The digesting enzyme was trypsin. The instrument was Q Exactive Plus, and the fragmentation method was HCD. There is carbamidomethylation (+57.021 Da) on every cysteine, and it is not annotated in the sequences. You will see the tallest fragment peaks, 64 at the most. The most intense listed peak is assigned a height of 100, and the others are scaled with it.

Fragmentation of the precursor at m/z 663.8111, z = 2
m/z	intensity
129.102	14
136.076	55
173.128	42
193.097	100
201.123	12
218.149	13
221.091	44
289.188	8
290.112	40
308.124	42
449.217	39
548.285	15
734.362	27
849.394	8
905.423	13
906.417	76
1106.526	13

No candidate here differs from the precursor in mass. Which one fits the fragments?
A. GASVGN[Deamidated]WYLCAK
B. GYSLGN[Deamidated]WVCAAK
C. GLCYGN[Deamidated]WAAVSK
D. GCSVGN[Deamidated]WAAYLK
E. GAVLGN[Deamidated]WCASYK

The answer is B. b and y ions with a match: 1 for A, 10 for B, 0 for C, 0 for D and 0 for E.

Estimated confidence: near certain
Peak assignments:
- 129.102: y1-H2O
- 136.076: Y immonium
- 193.097: a2
- 201.123: y2-NH3
- 218.149: y2
- 221.091: b2
- 289.188: y3
- 290.112: b3-H2O
- 308.124: b3
- 449.217: y4
- 548.285: y5
- 734.362: y6
- 849.394: y7
- 906.417: y8
- 1106.526: y10